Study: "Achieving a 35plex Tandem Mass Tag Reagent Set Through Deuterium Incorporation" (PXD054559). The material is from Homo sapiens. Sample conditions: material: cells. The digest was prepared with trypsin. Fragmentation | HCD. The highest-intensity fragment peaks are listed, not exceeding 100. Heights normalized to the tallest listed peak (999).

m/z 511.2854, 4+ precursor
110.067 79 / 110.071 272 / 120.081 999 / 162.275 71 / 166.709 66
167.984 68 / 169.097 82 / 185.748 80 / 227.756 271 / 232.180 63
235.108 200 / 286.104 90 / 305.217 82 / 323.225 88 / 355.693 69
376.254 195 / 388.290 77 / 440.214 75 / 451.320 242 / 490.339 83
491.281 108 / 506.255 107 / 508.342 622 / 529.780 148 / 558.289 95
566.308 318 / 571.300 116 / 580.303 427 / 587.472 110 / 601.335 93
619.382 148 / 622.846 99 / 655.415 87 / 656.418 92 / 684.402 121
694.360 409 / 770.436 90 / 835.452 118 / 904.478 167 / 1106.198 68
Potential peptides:
1. (tmtpro)-ADEARPNTIDFGK(tmtpro), confident, 99%
PTMs: a TMTpro tag on the N-terminus and a TMTpro tag on K13
Monoisotopic mass: 2041.1089 Da
Matched intensity: 51%
Bonds covered: 8 of 12
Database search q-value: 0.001
Taxon: Homo sapiens
Stretches of unproven order: E3-N7
Annotation: y1 451.320, y2 508.342, y3 655.415, y4 770.436, b1 376.254, b2 491.281, b7++ 529.780, b8++ 580.303, b10++ 694.360, b8-H2O++ 571.300, immonium F 120.081